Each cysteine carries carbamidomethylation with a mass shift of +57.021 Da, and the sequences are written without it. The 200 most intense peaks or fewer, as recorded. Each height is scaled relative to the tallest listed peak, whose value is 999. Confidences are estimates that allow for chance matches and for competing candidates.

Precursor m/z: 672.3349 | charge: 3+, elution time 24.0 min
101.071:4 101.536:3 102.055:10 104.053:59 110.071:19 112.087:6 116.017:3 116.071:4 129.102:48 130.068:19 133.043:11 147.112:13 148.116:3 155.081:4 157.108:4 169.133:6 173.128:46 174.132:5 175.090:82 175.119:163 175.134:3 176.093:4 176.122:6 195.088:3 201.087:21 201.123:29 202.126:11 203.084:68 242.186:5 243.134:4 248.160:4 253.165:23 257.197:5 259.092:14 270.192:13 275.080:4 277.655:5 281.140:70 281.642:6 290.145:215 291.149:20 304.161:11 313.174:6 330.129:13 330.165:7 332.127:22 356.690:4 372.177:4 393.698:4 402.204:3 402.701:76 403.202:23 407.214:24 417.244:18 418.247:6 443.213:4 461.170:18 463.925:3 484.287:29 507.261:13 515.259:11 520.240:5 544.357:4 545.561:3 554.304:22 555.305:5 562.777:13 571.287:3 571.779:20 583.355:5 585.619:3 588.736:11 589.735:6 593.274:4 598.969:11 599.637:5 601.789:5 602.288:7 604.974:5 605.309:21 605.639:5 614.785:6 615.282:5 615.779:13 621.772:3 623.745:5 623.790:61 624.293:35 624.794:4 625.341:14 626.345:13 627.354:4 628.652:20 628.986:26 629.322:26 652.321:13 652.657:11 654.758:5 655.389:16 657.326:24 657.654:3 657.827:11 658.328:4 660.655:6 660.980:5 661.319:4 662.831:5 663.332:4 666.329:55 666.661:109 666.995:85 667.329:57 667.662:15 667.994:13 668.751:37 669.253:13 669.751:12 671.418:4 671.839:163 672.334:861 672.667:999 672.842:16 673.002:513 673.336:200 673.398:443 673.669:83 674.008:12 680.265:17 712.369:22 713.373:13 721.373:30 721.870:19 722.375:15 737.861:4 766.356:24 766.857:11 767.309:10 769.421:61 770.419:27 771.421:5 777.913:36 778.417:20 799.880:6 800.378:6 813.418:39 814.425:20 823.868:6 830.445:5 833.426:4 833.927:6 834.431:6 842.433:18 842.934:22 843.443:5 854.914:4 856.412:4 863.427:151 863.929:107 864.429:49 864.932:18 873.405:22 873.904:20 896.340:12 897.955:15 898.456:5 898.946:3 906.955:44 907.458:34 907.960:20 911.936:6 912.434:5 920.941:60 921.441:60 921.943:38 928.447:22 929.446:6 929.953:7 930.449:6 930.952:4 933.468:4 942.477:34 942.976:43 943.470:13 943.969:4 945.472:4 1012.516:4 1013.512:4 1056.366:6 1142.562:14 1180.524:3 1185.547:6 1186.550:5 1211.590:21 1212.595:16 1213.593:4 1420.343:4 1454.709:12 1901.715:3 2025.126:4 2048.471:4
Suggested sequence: MAEELKKEQDTSAHLER
Confidence: 99%
Modifications: none; Calculated mass: 2013.9790 Da; Precursor mass error: +1.9 ppm; Backbone bonds with an ion: 15 of 16; Order taken from the database: E8-Q9
Fragment annotation:
mz,ion
175.119,y1
304.161,y2
417.244,y3
554.304,y4
277.655,y4 2+
625.341,y5
313.174,y5 2+
712.369,y6
356.690,y6 2+
813.418,y7
407.214,y7 2+
928.447,y8
1185.547,y10
593.274,y10 2+
657.326,y11 2+
721.373,y12 2+
777.913,y13 2+
842.433,y14 2+
906.955,y15 2+
604.974,y15 3+
942.477,y16 2+
628.652,y16 3+
203.084,b2
332.127,b3
461.170,b4
830.445,b7
601.789,b10 2+
799.880,b14 2+
856.412,b15 2+
920.941,b16 2+
157.108,y1-H2O
520.240,y9-NH3 2+
833.426,y14-H2O 2+
833.927,y14-NH3 2+
897.955,y15-H2O 2+
933.468,y16-H2O 2+
911.936,b16-H2O 2+
175.090,a2
666.329,prec-H2O 3+
666.661,prec-NH3 3+
672.334,prec 3+
201.087,int. AE
242.186,int. LK
243.134,int. EL
257.197,int. KK
259.092,int. EE
330.129,int. AEE
372.177,int. EEL
443.213,int. AEEL
101.071,imm(Q)
102.055,imm(E)
104.053,imm(M)
110.071,imm(H)
112.087,imm(R-NH3)
176.093,a2 isotope
176.122,y1 isotope
418.247,y3 isotope
555.305,y4 isotope
602.288,b10 2+ isotope
628.986,y16 3+ isotope
629.322,y16 3+ 2nd isotope
657.827,y11 2+ isotope
658.328,y11 2+ 2nd isotope
666.995,prec-NH3 3+ isotope
667.329,prec-NH3 3+ 2nd isotope
667.662,prec-NH3 3+ 3rd isotope
672.667,prec 3+ isotope
673.002,prec 3+ 2nd isotope
673.336,prec 3+ 3rd isotope
713.373,y6 isotope
721.870,y12 2+ isotope
722.375,y12 2+ 2nd isotope
778.417,y13 2+ isotope
800.378,b14 2+ isotope
814.425,y7 isotope
834.431,y14-NH3 2+ isotope
842.934,y14 2+ isotope
843.443,y14 2+ 2nd isotope
898.456,y15-H2O 2+ isotope
907.458,y15 2+ isotope
907.960,y15 2+ 2nd isotope
912.434,b16-H2O 2+ isotope
921.441,b16 2+ isotope
921.943,b16 2+ 2nd isotope
929.446,y8 isotope
930.449,y8 2nd isotope
942.976,y16 2+ isotope
943.470,y16 2+ 2nd isotope
943.969,y16 2+ 3rd isotope
1186.550,y10 isotope

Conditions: The origin of the sample is Homo sapiens. Recorded for this sample: method: strong cation exchange fractionation; extract: strong cation exchange peptide fraction; fraction: SCX fraction X. These are HCD spectra.